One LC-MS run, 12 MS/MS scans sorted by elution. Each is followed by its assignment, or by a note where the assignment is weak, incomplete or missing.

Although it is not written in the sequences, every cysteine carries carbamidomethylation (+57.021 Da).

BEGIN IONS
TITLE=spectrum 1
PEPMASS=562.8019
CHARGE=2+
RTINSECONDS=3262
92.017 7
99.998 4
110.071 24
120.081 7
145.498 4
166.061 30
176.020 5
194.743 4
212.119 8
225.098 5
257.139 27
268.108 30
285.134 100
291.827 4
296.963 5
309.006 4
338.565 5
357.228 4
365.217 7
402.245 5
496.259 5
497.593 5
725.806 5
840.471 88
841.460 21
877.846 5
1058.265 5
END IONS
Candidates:
#1 FHPGANVGIGR - 60%
Assignments:
402.245  y4
840.471  y9
285.134  b2
257.139  a2
110.071  immonium H
120.081  immonium F

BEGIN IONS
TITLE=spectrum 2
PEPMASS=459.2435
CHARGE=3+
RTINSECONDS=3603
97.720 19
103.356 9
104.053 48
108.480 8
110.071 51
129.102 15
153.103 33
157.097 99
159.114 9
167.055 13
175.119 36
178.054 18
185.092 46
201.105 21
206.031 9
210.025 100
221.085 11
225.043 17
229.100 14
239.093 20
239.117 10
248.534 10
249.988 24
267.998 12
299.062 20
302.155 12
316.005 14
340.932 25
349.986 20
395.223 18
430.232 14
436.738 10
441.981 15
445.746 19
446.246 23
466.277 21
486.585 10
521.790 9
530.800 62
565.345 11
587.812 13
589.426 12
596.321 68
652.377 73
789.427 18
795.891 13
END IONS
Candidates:
#1 SPMGLTHSVYKR - 99%
Elemental formula: C60H98N18O17S
Precursor error: +0.6 ppm
Backbone bonds with an ion: 9 of 11
Assignments:
175.119  y1
466.277  y3
565.345  y4
652.377  y5
789.427  y6
395.223  y6²⁺
445.746  y7²⁺
530.800  y9²⁺
596.321  y10²⁺
430.232  y11³⁺
185.092  b2
436.738  y7-H2O²⁺
521.790  y9-H2O²⁺
587.812  y10-NH3²⁺
157.097  a2
201.105  internal-PM-CO
229.100  internal-PM
302.155  internal-MGL
104.053  immonium M
110.071  immonium H

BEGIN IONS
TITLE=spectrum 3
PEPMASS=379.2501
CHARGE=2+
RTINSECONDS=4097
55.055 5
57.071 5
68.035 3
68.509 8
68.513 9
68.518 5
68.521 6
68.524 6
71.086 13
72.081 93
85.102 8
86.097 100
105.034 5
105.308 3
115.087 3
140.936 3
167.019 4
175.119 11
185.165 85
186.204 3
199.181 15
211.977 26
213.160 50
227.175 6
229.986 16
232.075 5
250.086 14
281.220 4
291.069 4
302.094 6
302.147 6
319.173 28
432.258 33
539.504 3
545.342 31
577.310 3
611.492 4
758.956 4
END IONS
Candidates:
#1 VLLLGSR - 90%
Elemental formula: C34H64N10O9
Precursor error: -0.2 ppm
Backbone bonds with an ion: 4 of 6
Assignments:
175.119  y1
319.173  y3
432.258  y4
545.342  y5
213.160  b2
302.147  y3-NH3
185.165  a2
199.181  internal-LL-CO
227.175  internal-LL
72.081  immonium V
86.097  immonium L/I

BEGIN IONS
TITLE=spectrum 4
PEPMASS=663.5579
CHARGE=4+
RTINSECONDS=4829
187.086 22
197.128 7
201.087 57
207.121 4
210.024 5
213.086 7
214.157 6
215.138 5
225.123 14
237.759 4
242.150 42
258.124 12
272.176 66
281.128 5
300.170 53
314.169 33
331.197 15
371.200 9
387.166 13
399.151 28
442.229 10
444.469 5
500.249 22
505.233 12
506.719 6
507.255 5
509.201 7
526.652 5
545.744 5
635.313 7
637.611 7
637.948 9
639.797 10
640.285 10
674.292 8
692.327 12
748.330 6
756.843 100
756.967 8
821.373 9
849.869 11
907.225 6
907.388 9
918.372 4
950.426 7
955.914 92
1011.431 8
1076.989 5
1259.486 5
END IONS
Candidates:
#1 IWAELQPDADPHGRDEEGGASTSGR - 99%
Elemental formula: C110H167N35O42
Precursor error: +0.6 ppm
Backbone bonds with an ion: 10 of 24
Assignments:
507.255  y5
635.313  y7
692.327  y8
821.373  y9
756.843  y15²⁺
849.869  y17²⁺
907.388  y18²⁺
955.914  y19²⁺
637.611  y19³⁺
300.170  b2
500.249  b4
748.330  y15-NH3²⁺
1011.431  y20-NH3²⁺
272.176  a2
201.087  internal-AE
213.086  internal-PD
214.157  internal-LQ-CO
242.150  internal-LQ
258.124  internal-WA
314.169  internal-AEL
387.166  internal-WAE
399.151  internal-PDAD
442.229  internal-AELQ
637.948  y19³⁺ iso1

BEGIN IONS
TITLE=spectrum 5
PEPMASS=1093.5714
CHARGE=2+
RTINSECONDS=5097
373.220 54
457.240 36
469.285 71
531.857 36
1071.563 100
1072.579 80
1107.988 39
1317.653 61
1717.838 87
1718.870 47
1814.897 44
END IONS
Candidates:
#1 LAQRPTTTPAQYTPWTPTR - 60%
Assignments:
373.220  y3
1317.653  y11
1717.838  y15
469.285  b4
457.240  y4-NH3

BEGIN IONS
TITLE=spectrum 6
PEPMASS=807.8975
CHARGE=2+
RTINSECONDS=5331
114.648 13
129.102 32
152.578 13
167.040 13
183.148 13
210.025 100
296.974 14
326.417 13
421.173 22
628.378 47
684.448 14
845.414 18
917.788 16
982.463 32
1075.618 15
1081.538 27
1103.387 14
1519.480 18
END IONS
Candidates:
#1 GSFEIVHIEDAAGNR - 90%
Elemental formula: C69H107N21O24
Precursor error: +0.4 ppm
Backbone bonds with an ion: 4 of 14
Assignments:
845.414  y8
982.463  y9
1081.538  y10
421.173  b4

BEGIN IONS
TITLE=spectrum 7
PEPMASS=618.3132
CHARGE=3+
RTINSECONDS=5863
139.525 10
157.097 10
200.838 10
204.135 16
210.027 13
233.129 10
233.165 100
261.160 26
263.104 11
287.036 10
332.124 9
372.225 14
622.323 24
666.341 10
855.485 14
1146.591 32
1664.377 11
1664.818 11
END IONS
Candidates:
#1 FLFDSPPAAYRDTPAGK - 90%
Elemental formula: C86H125N21O25
Precursor error: +1.2 ppm
Backbone bonds with an ion: 5 of 16
Assignments:
204.135  y2
372.225  y4
1146.591  y11
622.323  y12²⁺
261.160  b2
233.165  a2
263.104  internal-FD

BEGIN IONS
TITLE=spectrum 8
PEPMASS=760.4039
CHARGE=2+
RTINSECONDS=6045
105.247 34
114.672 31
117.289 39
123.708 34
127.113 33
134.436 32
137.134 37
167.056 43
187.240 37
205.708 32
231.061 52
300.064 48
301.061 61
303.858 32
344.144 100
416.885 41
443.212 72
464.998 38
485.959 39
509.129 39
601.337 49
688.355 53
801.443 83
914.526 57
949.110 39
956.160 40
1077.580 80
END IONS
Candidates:
#1 DDLVYILSGPDKGK - 99%
Elemental formula: C68H110N16O23
Precursor error: +0.2 ppm
Backbone bonds with an ion: 6 of 13
Assignments:
688.355  y7
801.443  y8
914.526  y9
1077.580  y10
231.061  b2
344.144  b3
443.212  b4

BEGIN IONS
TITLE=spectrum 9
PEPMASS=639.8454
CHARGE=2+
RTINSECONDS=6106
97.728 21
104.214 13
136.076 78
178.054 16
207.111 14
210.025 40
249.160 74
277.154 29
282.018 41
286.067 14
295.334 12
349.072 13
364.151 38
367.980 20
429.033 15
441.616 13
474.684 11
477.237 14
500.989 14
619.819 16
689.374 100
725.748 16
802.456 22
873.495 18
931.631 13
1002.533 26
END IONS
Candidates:
#1 LYEALPFQAAR - 90%
Elemental formula: C60H91N15O16
Precursor error: -0.4 ppm
Backbone bonds with an ion: 4 of 10
Assignments:
689.374  y6
802.456  y7
873.495  y8
1002.533  y9
277.154  b2
477.237  b4
249.160  a2
364.151  internal-YEA
136.076  immonium Y

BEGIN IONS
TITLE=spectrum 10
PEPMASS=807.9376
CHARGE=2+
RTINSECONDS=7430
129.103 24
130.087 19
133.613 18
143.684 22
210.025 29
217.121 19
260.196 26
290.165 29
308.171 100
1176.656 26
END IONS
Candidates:
#1 GLHMLYDGGQLGLLK - 60%
Assignments:
260.196  y2
1176.656  y11
308.171  b3
129.103  y1-H2O
130.087  y1-NH3
290.165  b3-H2O

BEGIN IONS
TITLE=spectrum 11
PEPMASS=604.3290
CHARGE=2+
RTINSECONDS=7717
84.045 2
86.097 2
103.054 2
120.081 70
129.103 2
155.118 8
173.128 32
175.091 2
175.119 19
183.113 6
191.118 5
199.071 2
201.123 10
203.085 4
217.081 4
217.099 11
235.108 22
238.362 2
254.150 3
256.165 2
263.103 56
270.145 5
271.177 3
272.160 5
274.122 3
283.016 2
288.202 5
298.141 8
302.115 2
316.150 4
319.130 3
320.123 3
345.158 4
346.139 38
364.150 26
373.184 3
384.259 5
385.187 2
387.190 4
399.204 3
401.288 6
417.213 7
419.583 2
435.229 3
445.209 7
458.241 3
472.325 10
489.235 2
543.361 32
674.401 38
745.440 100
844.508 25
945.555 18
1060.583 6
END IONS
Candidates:
#1 FDTVAMAALLR - 99%
Elemental formula: C54H90N14O15S
Precursor error: +0.3 ppm
Backbone bonds with an ion: 10 of 10
Assignments:
175.119  y1
288.202  y2
401.288  y3
472.325  y4
543.361  y5
674.401  y6
745.440  y7
844.508  y8
945.555  y9
1060.583  y10
263.103  b2
364.150  b3
271.177  y2-NH3
384.259  y3-NH3
346.139  b3-H2O
445.209  b4-H2O
235.108  a2
173.128  internal-TV-CO
175.091  internal-AM-CO
183.113  internal-TV-H2O
199.071  internal-DT-H2O
201.123  internal-TV
203.085  internal-AM
217.081  internal-DT
254.150  internal-TVA-H2O
256.165  internal-AAL
272.160  internal-TVA
274.122  internal-AMA
298.141  internal-DTV-H2O
316.150  internal-DTV
345.158  internal-AMAA
387.190  internal-DTVA
86.097  immonium L/I
120.081  immonium F

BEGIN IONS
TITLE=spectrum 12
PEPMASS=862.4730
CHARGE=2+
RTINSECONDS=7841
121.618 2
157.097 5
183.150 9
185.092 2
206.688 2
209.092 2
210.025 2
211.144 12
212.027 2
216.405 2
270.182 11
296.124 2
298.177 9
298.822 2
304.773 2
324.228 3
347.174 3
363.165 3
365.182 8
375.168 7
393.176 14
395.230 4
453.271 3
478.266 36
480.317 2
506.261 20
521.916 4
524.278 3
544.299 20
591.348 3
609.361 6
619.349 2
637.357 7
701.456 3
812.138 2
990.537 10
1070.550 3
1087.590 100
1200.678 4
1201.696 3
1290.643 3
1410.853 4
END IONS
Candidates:
#1 EPSPLLPPSVQQYLR - 60%
Assignments:
990.537  y8
1087.590  y9
544.299  y9²⁺
1200.678  y10
637.357  b6
209.092  b2-H2O
296.124  b3-H2O
393.176  b4-H2O
506.261  b5-H2O
619.349  b6-H2O
609.361  a6
157.097  internal-PS-CO
183.150  internal-PL-CO
185.092  internal-PS
211.144  internal-PL
298.177  internal-SPL
324.228  internal-PLL
395.230  internal-PSPL

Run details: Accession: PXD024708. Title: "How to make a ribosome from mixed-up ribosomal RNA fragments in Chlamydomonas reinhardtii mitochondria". Source organism: Chlamydomonas reinhardtii. Methanol/ammonium acetate precipitation, DTT reduction, iodoacetamide alkylation, trypsin digestion; nanoLC (C18, 160 min gradient) on Q Exactive Plus, positive mode DDA, HCD top10. The proteins underwent trypsin digestion.